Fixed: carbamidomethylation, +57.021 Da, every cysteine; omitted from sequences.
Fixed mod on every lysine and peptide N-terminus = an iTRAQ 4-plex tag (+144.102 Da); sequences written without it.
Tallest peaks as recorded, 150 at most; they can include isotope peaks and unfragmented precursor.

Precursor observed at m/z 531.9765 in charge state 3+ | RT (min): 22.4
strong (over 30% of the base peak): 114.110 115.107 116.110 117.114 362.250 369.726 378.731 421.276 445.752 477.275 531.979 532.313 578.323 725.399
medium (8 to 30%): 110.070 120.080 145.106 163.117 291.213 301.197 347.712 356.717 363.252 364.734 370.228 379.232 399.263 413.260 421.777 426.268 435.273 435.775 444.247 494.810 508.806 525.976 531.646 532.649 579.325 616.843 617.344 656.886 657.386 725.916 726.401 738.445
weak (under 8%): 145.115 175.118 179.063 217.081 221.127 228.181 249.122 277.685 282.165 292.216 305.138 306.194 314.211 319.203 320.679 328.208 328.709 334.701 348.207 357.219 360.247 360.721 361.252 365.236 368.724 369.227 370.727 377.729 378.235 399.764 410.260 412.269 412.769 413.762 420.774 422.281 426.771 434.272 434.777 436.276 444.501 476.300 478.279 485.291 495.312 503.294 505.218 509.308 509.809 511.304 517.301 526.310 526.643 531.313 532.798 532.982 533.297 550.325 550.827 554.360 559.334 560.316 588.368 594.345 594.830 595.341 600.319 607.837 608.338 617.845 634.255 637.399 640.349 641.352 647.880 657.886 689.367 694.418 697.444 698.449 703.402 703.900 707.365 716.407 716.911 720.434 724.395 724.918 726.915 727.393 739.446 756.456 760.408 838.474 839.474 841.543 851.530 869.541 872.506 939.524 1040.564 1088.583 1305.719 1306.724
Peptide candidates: {"HKTTIFTDAK": "90%"}
Modified residues: only the fixed ones | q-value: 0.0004 | Protein match: Elongin-B (ELOB, Q15370) | Stretches of unproven order: none
What each peak is:
- H immonium, 110.070
- reporter, 114.110
- reporter, 115.107
- reporter, 116.110
- reporter, 117.114
- F immonium, 120.080
- int TD, 217.081
- int FT-28, 221.127
- int FT, 249.122
- b2^2, 277.685
- b1, 282.165
- y1, 291.213
- y1 isotope, 292.216
- b3-18^2, 319.203
- b3^2, 328.208
- b3^2 isotope, 328.709
- y2, 362.250
- y2 isotope, 363.252
- b4-18^2, 369.726
- b4-18^2 isotope, 370.228
- b4-18^2 2nd isotope, 370.727
- b4^2, 378.731
- b4^2 isotope, 379.232
- b5-18^2, 426.268
- b5-18^2 isotope, 426.771
- b5^2, 435.273
- b5^2 isotope, 435.775
- b5^2 2nd isotope, 436.276
- y3, 477.275
- y3 isotope, 478.279
- b6^2, 508.806
- b6^2 isotope, 509.308
- b6^2 2nd isotope, 509.809
- p-18^3, 525.976
- p-18^3 isotope, 526.310
- p-18^3 2nd isotope, 526.643
- p^3, 531.979
- p^3 isotope, 532.313
- p^3 2nd isotope, 532.649
- p^3 3rd isotope, 532.982
- b7-18^2, 550.325
- b7-18^2 isotope, 550.827
- b2, 554.360
- b7^2, 559.334
- y4-18, 560.316
- y4, 578.323
- y4 isotope, 579.325
- b8-18^2, 607.837
- b8-18^2 isotope, 608.338
- b8^2, 616.843
- b8^2 isotope, 617.344
- b8^2 2nd isotope, 617.845
- b3-18, 637.399
- y9-18^2, 647.880
- y9^2, 656.886
- y9^2 isotope, 657.386
- y9^2 2nd isotope, 657.886
- b4-18, 738.445
- b4-18 isotope, 739.446
- b4, 756.456
- y6, 838.474
- y6 isotope, 839.474
- a5, 841.543
- b5-18, 851.530
- b5, 869.541
- y7, 939.524
- y8, 1040.564

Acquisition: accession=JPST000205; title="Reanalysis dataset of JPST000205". Organism: Homo sapiens. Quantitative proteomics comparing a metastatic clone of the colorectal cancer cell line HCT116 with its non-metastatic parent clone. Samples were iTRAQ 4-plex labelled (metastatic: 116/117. Conditions of this sample: strain: HCT116; material: cells; health: colorectal cancer; itraq mix: metastatic clone (116, 117) vs non-metastatic parent clone (114, 115). For digestion, trypsin was used. Data were collected on LTQ Orbitrap Velos.